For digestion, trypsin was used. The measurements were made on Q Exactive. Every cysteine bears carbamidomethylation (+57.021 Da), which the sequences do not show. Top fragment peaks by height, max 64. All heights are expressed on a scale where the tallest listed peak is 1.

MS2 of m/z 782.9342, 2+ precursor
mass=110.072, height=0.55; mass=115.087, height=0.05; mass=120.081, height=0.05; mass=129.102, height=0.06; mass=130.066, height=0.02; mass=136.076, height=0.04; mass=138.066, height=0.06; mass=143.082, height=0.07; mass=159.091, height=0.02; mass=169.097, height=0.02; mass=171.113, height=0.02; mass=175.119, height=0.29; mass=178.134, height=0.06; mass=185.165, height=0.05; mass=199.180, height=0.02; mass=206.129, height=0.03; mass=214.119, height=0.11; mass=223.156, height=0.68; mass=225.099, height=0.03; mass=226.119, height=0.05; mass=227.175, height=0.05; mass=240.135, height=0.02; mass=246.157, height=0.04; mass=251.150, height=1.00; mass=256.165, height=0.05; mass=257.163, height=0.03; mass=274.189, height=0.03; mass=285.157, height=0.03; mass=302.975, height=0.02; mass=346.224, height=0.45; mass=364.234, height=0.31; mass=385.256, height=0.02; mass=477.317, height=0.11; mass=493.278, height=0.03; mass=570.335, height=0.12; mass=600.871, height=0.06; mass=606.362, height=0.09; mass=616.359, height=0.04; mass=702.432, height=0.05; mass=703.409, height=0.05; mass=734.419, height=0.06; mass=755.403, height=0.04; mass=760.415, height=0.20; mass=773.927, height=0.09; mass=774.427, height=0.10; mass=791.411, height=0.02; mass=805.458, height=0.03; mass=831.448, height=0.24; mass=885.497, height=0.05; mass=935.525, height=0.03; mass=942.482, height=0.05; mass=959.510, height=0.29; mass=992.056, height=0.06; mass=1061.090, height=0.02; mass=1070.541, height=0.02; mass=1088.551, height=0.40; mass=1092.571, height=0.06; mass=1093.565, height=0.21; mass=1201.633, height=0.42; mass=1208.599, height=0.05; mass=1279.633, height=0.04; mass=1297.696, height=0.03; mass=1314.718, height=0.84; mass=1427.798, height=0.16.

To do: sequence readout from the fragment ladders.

Precursor: m/z 782.9342; charge: 2+; neutral mass: 1563.854 Da.

In the y series, reading runs from the C-terminus and begins at water plus a proton (19.018):
y1 175.119: +156.101 = R
y2 274.189: +99.070 = V
y 616.359: +342.170 = a gap (could be R + W, in either order)
y 760.415: +144.056 = a gap (could be G + S, in either order)
y 831.448: +71.033 = A
y 959.510: +128.062 = Q
y 1088.551: +129.041 = E
y 1201.633: +113.082 = L/I
y 1314.718: +113.085 = L/I
y 1427.798: +113.080 = L/I
Step from the final y ion to the whole peptide (MH+): 137.06 = H

Here is the b series, read from the N-terminus and starting from a proton (1.007):
b2 251.150: +250.143 = a gap (could be H + L/I, in either order)
b3 364.234: +113.084 = L/I
b4 477.317: +113.083 = L/I
b5 606.362: +129.045 = E
b6 734.419: +128.057 = Q
b7 805.458: +71.039 = A

These steps get as far as HLLLEQA[gap 144.056][gap 342.170]VR, leaving the gaps open. Any L could be I.

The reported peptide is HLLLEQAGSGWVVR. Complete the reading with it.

144.056 = GS (calculated 144.053)
342.170 = GWV (calculated 342.169)
Total: 1563.852 Da calculated, 1563.854 Da from the precursor.

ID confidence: 99%
Labelled peaks:
175.119: y1
274.189: y2
616.359: y5
760.415: y7
831.448: y8
959.510: y9
1088.551: y10
1201.633: y11
1314.718: y12
1427.798: y13
251.150: b2
364.234: b3
477.317: b4
606.362: b5
734.419: b6
805.458: b7
257.163: y2-NH3
942.482: y9-NH3
1070.541: y10-H2O
1297.696: y12-NH3
346.224: b3-H2O
223.156: a2
773.927: p-H2O(2+)
774.427: p-NH3(2+)
199.180: int(LL-CO)
227.175: int(LL)
110.072: immonium H
159.091: immonium W